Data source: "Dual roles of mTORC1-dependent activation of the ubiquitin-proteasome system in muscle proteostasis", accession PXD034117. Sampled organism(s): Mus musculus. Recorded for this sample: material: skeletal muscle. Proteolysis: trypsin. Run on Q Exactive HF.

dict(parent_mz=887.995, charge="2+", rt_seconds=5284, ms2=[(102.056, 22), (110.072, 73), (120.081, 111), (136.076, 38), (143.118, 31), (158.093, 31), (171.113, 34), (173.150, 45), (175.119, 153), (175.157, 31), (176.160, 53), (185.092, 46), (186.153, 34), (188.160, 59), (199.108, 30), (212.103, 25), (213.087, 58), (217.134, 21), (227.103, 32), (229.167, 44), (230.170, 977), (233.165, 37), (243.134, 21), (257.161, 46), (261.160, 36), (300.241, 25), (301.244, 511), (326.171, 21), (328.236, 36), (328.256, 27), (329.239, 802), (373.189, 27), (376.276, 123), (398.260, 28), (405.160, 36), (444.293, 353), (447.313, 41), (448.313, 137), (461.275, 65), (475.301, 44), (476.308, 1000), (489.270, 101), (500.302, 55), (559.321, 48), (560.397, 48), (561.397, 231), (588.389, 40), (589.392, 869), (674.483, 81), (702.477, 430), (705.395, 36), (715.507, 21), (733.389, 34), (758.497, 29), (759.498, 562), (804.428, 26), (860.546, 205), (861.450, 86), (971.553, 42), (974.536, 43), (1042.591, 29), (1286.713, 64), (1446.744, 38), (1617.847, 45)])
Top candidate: [TMT6plex]-VC[Carbamidomethyl]PFAGILEN[Deamidated]GIVR
Estimated probability: 0.99
Calculated mass: 1773.9650 Da
Share of listed intensity explained: 43%
Bond coverage: 9 of 13
Measured neutral mass: 1773.975 Da
Stretches of unproven order: P3-F4, L8-E9, G11-V13
Ions assigned:
m/z 230.170: whole tag
m/z 329.239: b1+
m/z 301.244: a1+
m/z 444.293: y4+
m/z 175.119: y1+
m/z 120.081: immonium F
m/z 489.270: b2+
m/z 861.450: b6+
m/z 461.275: a2+
m/z 1286.713: y12+
m/z 559.321: y5+
m/z 257.161: y2-NH3+
m/z 974.536: b7+
m/z 971.553: y9+
m/z 1446.744: y13+
m/z 705.395: a4+
m/z 405.160: C[Carbamidomethyl]PF internal
m/z 733.389: b4+
m/z 158.093: y1-NH3+
m/z 1042.591: y10+
m/z 373.189: PFAG internal
m/z 804.428: b5+
m/z 102.056: immonium E